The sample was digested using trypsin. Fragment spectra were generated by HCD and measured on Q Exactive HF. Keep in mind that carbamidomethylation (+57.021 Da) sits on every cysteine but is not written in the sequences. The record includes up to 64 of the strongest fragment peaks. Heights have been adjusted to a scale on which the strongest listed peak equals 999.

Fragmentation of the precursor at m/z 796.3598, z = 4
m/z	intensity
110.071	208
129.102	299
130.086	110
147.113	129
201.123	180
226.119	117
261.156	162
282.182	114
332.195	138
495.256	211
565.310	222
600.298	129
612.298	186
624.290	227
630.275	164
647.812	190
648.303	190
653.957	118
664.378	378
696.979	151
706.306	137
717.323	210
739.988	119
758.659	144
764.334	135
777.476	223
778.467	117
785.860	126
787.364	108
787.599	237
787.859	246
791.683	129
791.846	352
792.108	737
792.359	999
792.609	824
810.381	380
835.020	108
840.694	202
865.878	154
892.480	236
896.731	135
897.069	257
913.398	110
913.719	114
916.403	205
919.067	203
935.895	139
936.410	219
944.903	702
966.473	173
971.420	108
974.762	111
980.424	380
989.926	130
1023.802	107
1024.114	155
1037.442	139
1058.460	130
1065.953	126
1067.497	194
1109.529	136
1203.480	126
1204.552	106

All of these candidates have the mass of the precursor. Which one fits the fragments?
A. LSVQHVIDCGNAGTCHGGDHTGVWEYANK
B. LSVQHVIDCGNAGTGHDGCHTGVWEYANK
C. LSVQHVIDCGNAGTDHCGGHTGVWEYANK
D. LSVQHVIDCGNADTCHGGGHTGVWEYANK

Choice A, LSVQHVIDCGNAGTCHGGDHTGVWEYANK.

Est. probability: 99%
Interpreted peaks: 147.113: y1, 261.156: y2, 332.195: y3, 495.256: y4, 624.290: y5, 810.381: y6, 966.473: y8, 1067.497: y9, 1204.552: y10, 717.323: y13(2+), 785.860: y14(2+), 865.878: y15(2+), 916.403: y16(2+), 944.903: y17(2+), 630.275: y17(3+), 980.424: y18(2+), 653.957: y18(3+), 1037.442: y19(2+), 1065.953: y20(2+), 1203.480: y22(2+), 919.067: y25(3+), 1023.802: y28(3+), 201.123: b2, 565.310: b5, 664.378: b6, 777.476: b7, 892.480: b8, 1109.529: b10, 612.298: b11(2+), 647.812: b12(2+), 989.926: b19(2+), 1058.460: b20(2+), 758.659: b22(3+), 791.683: b23(3+), 896.731: b25(3+), 974.762: b27(3+), 129.102: y1-18, 130.086: y1-17, 792.359: y6-18, 935.895: y17-18(2+), 936.410: y17-17(2+), 971.420: y18-18(2+), 282.182: b3-18, 791.846: precursor-18(4+), 792.108: precursor-17(4+), 110.071: H immonium, 897.069: b25(3+) iso1